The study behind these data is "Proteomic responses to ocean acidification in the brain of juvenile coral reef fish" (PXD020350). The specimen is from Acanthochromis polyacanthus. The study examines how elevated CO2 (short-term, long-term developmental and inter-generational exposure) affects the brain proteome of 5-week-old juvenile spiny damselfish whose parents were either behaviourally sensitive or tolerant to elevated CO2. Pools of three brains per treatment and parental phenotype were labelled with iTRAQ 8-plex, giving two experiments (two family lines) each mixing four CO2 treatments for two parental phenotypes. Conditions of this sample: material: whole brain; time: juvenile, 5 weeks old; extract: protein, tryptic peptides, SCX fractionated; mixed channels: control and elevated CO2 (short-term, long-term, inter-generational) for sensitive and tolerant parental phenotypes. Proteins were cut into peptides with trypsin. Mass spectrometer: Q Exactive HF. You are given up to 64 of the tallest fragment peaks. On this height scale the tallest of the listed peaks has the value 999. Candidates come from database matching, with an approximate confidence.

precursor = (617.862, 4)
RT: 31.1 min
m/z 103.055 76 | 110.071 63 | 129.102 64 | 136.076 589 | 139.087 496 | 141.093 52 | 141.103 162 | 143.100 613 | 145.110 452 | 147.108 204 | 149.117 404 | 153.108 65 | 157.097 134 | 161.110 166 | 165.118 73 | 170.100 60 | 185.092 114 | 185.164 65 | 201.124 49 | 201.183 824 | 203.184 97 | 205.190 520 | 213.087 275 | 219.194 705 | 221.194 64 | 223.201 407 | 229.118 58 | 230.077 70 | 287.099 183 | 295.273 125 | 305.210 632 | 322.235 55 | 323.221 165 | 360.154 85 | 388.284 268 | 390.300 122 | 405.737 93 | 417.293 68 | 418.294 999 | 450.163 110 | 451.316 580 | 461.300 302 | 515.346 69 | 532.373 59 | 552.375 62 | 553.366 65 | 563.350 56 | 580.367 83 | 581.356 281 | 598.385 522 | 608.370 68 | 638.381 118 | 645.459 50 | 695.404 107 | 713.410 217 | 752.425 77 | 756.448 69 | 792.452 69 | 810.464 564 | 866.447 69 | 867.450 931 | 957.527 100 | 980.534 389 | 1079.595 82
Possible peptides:
- (itraq8)-LYGGGDLVK(itraq8)FPDFK(itraq8) [near certain]
Elemental formula: C96[13C]21H182N25[15N]3O29; Bonds covered: 13 of 13; Precursor neutral mass: 2467.419 Da
Peak identities:
136.076	Y immonium
185.092	internal-PD-CO
201.124	internal-DL-CO
213.087	internal-PD
229.118	internal-DL
230.077	internal-GGD
287.099	internal-GGGD
305.210	intact tag
360.154	internal-FPD
390.300	a1
405.737	y4++
418.294	b1
451.316	y1
532.373	internal-VK(itraq8)
553.366	a2
563.350	b2-H2O
581.356	b2
598.385	y2
638.381	b3
645.459	internal-LVK(itraq8)
695.404	b4
713.410	y3
752.425	b5
756.448	b9++
792.452	y4-H2O
810.464	y4
867.450	b6
957.527	y5
980.534	b7
1079.595	b8